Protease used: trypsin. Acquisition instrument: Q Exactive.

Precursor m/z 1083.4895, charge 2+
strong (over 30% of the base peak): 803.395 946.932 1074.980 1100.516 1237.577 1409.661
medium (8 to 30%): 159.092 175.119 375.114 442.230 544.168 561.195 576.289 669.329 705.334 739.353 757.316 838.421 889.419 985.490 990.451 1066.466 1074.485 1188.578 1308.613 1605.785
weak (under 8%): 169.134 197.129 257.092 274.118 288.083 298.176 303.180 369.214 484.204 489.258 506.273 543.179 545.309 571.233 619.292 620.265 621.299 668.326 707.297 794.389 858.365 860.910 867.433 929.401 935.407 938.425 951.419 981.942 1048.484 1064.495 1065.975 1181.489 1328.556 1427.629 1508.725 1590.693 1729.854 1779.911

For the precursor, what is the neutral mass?
With 1.00728 as the proton mass, (m/z − 1.00728) × 2 = 2164.964 Da.

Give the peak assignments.
803.395 y13++
1237.577 y9
1409.661 y11
1074.980 p-NH3++
1100.516 y8
946.932 y16++
1605.785 y13
1308.613 y10
739.353 y5
889.419 y15++
985.490 y7
561.195 b5
576.289 y4
175.119 y1
990.451 y17++
1066.466 b10
705.334 y11++
375.114 internal-SN[Deamidated]GD
838.421 y6
544.168 b5-NH3
1074.485 p-H2O++
159.092 W immonium
757.316 b7
489.258 y3
169.134 internal-PV-CO
274.118 b2
794.389 y13-H2O++
1181.489 b11
621.299 internal-PVTAHD
619.292 y9++
1427.629 b13
303.180 y2
938.425 y16-NH3++
929.401 b9
298.176 internal-PVT
860.910 y14++
288.083 internal-N[Deamidated]GD
197.129 internal-PV
369.214 internal-PVTA
1508.725 y12
1590.693 b14
543.179 b5-H2O
506.273 internal-PVTAH
981.942 y17-NH3++
1328.556 b12
858.365 b8

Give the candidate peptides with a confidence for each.
  WSN[Deamidated]GDPVTAHDFVYSWQR	confident